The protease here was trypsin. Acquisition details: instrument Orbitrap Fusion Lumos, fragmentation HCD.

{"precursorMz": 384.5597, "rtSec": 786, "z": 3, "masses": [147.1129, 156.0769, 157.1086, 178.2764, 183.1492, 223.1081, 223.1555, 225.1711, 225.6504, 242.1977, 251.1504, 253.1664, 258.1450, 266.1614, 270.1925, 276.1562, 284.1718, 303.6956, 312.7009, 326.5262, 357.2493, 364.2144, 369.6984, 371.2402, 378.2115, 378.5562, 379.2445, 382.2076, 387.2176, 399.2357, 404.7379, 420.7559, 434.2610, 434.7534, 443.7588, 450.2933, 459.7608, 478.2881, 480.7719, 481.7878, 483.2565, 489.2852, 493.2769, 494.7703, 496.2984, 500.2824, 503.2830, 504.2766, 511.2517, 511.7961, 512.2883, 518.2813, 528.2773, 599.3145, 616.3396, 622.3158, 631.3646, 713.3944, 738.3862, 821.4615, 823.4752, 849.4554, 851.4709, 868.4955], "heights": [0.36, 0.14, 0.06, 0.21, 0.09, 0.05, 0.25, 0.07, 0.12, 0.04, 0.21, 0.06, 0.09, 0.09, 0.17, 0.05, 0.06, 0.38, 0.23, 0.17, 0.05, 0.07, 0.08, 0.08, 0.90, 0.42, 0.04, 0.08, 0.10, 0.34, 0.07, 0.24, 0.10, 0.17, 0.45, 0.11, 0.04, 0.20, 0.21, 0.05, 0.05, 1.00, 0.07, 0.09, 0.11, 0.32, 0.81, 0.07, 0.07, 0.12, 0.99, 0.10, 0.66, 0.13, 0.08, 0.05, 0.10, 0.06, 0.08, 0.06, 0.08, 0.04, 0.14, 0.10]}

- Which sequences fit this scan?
  RLEEARLHK (confidence 99%)

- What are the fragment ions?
  147.1129: y1
223.1555: internal LH-CO
242.1977: a2
251.1504: internal LH
253.1664: b2-NH3
266.1614: y2-H2O
270.1925: b2
284.1718: y2
312.7009: y5²⁺
369.6984: b6-NH3²⁺
371.2402: a3
378.2115: b6²⁺
378.5562: parent-H2O³⁺
379.2445: y3-H2O
382.2076: b3-NH3
399.2357: b3
434.7534: b7²⁺
478.2881: internal ARLH
489.2852: y8-H2O²⁺
494.7703: b8-NH3²⁺
500.2824: a4
503.2830: b8²⁺
511.2517: b4-NH3
528.2773: b4
599.3145: b5
738.3862: b6-NH3
851.4709: b7-NH3
868.4955: b7